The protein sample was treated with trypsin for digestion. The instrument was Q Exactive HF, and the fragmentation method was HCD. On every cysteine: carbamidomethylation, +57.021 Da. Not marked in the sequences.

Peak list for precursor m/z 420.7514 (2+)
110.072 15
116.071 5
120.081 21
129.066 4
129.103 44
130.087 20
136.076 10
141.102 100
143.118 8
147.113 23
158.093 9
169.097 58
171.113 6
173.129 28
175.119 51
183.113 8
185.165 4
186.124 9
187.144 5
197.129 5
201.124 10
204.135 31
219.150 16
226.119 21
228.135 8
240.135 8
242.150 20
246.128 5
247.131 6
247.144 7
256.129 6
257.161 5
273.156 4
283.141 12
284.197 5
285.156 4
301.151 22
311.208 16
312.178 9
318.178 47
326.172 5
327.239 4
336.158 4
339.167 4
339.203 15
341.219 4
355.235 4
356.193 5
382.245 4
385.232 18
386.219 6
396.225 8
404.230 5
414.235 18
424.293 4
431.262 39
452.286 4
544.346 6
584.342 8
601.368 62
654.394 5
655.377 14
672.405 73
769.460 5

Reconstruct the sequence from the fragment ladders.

Neutral mass 839.488 Da (precursor m/z 420.7514, 2+).

For the y series, read from the C-terminus and start from water plus a proton (19.018):
y1 147.113: +128.095 = K
y2 204.135: +57.022 = G
y3 318.178: +114.043 = N
y4 431.262: +113.084 = L/I
y5 544.346: +113.084 = L/I
y6 601.368: +57.022 = G
y7 672.405: +71.037 = A
y8 769.460: +97.055 = P
Difference between MH+ and the last y ion: 71.04 = A

b series, reading in from the N-terminus, initial value a proton (1.007):
b2 169.097: +168.090 = a gap that may be A + P (this step gives no order)
b3 240.135: +71.038 = A

Sequence matched: APAGILNGK (theoretical mass 839.487 Da). The ladders do not distinguish L from I.

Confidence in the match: 99%
Peak annotations:
147.113 y1
204.135 y2
318.178 y3
431.262 y4
544.346 y5
601.368 y6
672.405 y7
769.460 y8
385.232 y8++
169.097 b2
240.135 b3
129.103 y1-H2O
130.087 y1-NH3
186.124 y2-H2O
301.151 y3-NH3
414.235 y4-NH3
584.342 y6-NH3
655.377 y7-NH3
141.102 a2
129.066 AG internal
143.118 GI-CO internal
171.113 GI internal
226.119 PAG internal
228.135 LN internal
242.150 AGI internal
284.197 GIL internal
285.156 LNG internal
339.203 PAGI internal
341.219 ILN internal
355.235 AGIL internal
452.286 PAGIL internal